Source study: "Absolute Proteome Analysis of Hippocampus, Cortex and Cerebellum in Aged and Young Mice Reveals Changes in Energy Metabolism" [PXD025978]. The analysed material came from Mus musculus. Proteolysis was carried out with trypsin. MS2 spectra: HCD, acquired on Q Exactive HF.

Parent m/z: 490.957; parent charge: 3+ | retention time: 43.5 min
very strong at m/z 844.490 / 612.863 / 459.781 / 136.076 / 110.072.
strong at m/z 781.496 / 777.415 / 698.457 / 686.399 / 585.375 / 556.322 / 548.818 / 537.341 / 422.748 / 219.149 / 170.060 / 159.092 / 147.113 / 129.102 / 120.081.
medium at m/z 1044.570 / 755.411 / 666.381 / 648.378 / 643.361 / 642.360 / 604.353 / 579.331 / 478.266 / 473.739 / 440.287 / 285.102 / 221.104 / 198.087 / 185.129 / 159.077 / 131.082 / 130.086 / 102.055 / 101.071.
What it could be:
- VFIGRLNPAAREK | very likely
Modifications: none
Formula: C66H111N21O17
Monoisotopic mass: 1469.8467 Da
Matched intensity: 31%
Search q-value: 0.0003
From protein: Serine/arginine-rich splicing factor 5 (Srsf5, O35326)
Position in protein: 6-18
Species: Mus musculus
Precursor neutral mass: 1469.849 Da
Stretches of unproven order: G4-E12
Ions assigned:
612.86  y11++
686.40  y12++
120.08  immonium F
129.10  y1-H2O
219.15  a2
147.11  y1
556.32  y10++
130.09  y1-NH3
604.35  y11-NH3++
102.06  immonium E